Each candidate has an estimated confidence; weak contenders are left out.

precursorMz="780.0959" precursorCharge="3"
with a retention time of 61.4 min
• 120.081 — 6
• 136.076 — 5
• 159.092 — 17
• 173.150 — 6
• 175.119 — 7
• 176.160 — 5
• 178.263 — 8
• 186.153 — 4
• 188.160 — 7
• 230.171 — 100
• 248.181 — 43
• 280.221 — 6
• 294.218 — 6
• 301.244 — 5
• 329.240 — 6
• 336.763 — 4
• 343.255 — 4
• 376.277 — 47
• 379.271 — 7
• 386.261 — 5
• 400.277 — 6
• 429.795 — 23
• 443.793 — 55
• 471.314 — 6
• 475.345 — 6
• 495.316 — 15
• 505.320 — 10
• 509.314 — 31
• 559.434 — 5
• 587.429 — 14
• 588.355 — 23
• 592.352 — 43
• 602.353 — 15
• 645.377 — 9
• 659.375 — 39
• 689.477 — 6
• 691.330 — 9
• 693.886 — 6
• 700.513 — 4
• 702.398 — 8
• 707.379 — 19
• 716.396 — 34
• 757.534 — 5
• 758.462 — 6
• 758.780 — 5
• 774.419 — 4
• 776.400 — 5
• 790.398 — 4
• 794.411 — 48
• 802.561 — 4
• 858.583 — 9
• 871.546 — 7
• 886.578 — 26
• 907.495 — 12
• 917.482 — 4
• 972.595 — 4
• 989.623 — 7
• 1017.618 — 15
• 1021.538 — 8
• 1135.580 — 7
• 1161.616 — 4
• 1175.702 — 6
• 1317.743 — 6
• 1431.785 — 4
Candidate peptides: {"(+229.16)-K(+229.16)LGEMWNNLSDSEK(+229.16)": "confident"}
Modified residues: a TMT 6/10/11-plex tag on the N-terminus, a TMT 6/10/11-plex tag on K1 and a TMT 6/10/11-plex tag on K14
Molecular formula: C94[13C]12H171N22[15N]3O31S
Calculated mass: 2337.2607 Da
Precursor error: +2.2 ppm
Intensity explained: 69%
Bonds covered: 13 of 13
Protein match: High mobility group protein B3 (Hmgb3, G3I4B3)
Location: 126-139
Protein's organism: Cricetulus griseus
Precursor neutral mass: 2337.266 Da
Order not fixed by the main ion series: none
Annotated peaks: 376.277 = y1 | 505.320 = y2 | 592.352 = y3 | 707.379 = y4 | 794.411 = y5 | 907.495 = y6 | 1021.538 = y7 | 1135.580 = y8 | 587.429 = b1 | 294.218 = b1++ | 700.513 = b2 | 757.534 = b3 | 379.271 = b3++ | 886.578 = b4 | 443.793 = b4++ | 1017.618 = b5 | 509.314 = b5++ | 602.353 = b6++ | 1317.743 = b7 | 659.375 = b7++ | 1431.785 = b8 | 716.396 = b8++ | 917.482 = b12++ | 776.400 = y5-H2O | 559.434 = a1 | 858.583 = a4 | 989.623 = a5 | 774.419 = p-NH3+++ | 159.092 = imm W | 230.171 = whole tag

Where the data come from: Origin (species): Cricetulus griseus. The sample: tmt channels: CHO-K1-IgG cells, CHL-YN-IgG cells, lung tissue (triplicates); fraction: 24. For digestion, trypsin was used. The instrument in this experiment was Orbitrap Fusion Lumos; ions were fragmented by HCD.